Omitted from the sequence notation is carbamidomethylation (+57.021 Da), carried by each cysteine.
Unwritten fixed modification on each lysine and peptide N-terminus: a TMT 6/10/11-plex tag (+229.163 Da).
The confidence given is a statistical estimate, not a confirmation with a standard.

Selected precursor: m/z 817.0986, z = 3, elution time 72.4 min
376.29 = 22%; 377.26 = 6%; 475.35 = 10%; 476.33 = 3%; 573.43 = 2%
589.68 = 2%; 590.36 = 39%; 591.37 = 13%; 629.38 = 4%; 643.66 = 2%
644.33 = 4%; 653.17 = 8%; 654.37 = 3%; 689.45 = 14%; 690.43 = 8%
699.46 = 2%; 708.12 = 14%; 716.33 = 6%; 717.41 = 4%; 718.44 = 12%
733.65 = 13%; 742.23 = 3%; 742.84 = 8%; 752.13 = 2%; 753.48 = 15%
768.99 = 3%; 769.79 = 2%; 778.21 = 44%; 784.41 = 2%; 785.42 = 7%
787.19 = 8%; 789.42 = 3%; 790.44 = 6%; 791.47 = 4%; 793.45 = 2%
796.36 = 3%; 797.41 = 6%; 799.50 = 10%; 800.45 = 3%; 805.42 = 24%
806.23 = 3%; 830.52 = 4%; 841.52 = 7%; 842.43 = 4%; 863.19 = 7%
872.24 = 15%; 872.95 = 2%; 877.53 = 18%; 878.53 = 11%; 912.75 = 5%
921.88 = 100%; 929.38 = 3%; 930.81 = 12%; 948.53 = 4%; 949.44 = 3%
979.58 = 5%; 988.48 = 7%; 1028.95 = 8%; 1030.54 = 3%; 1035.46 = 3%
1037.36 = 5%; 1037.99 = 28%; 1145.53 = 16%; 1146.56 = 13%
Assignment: VNDASVNTDPATSASTVDVK
Estimated confidence: high
Modified residues: only the fixed ones; Precursor mass error: -0.4 ppm; Intensity explained: 65%; Cleavages seen: 12 of 19; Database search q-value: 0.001; Protein's organism: Homo sapiens
Peaks accounted for: y1 376.29 | y1 isotope 377.26 | y2 475.35 | y2 isotope 476.33 | y3 590.36 | y3 isotope 591.37 | b4 629.38 | y4 689.45 | y4 isotope 690.43 | b12^2+ 708.12 | b5 716.33 | b14-H2O^2+ 778.21 | b14^2+ 787.19 | y5 790.44 | b6-H2O 797.41 | b15^2+ 830.52 | y6 877.53 | y6 isotope 878.53 | b17-H2O^2+ 921.88 | b17^2+ 930.81 | y7 948.53 | y7 isotope 949.44 | b8 1030.54 | b19^2+ 1037.99 | b9 1145.53 | b9 isotope 1146.56

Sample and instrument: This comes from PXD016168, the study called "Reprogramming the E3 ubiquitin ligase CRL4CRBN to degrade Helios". Species sampled: Homo sapiens. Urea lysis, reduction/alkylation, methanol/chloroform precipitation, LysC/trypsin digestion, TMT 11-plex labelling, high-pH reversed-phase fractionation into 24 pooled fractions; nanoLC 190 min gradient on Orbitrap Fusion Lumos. Sample details: run type: fraction series; strain: Jurkat; material: cells; health: T-cell acute lymphoblastic leukemia cell line; time: 4 hours; tmt channels: vehicle (DMSO) x3, ALV1 1 µM, ALV2 1 µM; fraction: 1. The enzyme used for digestion was trypsin. The spectra come from Orbitrap Fusion Lumos, and fragmentation was by CID. Low-resolution MS/MS; allow 0.5 m/z on fragment masses.